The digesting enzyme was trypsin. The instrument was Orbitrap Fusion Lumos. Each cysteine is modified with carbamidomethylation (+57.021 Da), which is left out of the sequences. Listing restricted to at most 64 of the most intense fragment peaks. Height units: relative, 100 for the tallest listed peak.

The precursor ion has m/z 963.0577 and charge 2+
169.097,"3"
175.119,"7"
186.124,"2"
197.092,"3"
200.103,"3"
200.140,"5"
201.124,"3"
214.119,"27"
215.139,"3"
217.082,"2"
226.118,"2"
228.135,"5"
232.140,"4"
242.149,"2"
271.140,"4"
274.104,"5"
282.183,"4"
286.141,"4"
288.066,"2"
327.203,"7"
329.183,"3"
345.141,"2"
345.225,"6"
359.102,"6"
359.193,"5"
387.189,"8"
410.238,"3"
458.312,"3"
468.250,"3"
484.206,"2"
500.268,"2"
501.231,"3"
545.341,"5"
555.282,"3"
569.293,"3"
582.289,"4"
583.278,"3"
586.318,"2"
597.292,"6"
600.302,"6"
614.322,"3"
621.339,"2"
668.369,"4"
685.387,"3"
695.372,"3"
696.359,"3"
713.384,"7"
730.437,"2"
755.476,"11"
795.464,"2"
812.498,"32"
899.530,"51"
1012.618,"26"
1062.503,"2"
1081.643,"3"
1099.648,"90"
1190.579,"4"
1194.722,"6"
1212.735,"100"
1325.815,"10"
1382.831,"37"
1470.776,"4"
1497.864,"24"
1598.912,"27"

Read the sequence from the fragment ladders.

In neutral form, the 2+ precursor at m/z 963.0577 has a mass of 1924.101 Da.

Here is the y series, read from the C-terminus and starting from water plus a proton (19.018):
y1 175.119: +156.101 = R
y2 232.140: +57.021 = G
y3 345.225: +113.085 = L/I
y4 458.312: +113.087 = L/I
y5 545.341: +87.029 = S
y7 755.476: +210.135 = a gap, perhaps L/I + P
y8 812.498: +57.022 = G
y9 899.530: +87.032 = S
y10 1012.618: +113.088 = L/I
y11 1099.648: +87.030 = S
y12 1212.735: +113.087 = L/I
y13 1325.815: +113.080 = L/I
y14 1382.831: +57.016 = G
y15 1497.864: +115.033 = D
y16 1598.912: +101.048 = T
Last y -> MH+ (whole peptide): 326.20 = an unassigned stretch

Beginning at a proton (1.007), read the b ions from the N-terminus:
b2 214.119: +213.112 = a gap, perhaps G + R, or N + V
b3 327.203: +113.084 = L/I
b? 600.302: +273.099 = a gap, perhaps C(+57.02) + L/I, or S + W
b? 713.384: +113.082 = L/I

From these steps alone: [213.112]LTDGLLSLSG[210.135]SLLGR. Read L as L or I.

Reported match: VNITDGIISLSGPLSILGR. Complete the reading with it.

- VN: calculated 213.111, observed 213.112
- PL: calculated 210.137, observed 210.135
The whole peptide comes to 1924.099 Da, against 1924.101 measured.

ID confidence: almost certain
Ions assigned: 175.119 y1 +R | 232.140 y2 +G | 345.225 y3 +L | 458.312 y4 +I | 545.341 y5 +S | 755.476 y7 +PL | 812.498 y8 +G | 899.530 y9 +S | 1012.618 y10 +L | 1099.648 y11 +S | 1212.735 y12 +I | 1325.815 y13 +I | 1382.831 y14 +G | 1497.864 y15 +D | 1598.912 y16 +T | 214.119 b2 +VN | 327.203 b3 +I | 600.302 b6 +TDG | 713.384 b7 +I | 1081.643 y11-H2O | 1194.722 y12-H2O | 197.092 b2-NH3 | 410.238 b4-H2O | 582.289 b6-H2O | 583.278 b6-NH3 | 695.372 b7-H2O | 696.359 b7-NH3 | 186.124 a2 | 685.387 a7 | 200.140 int(NI-CO) | 201.124 int(IS) | 215.139 int(IT) | 217.082 int(TD) | 228.135 int(NI) | 274.104 int(TDG) | 286.141 int(DGI) | 329.183 int(NIT) | 387.189 int(ITDG)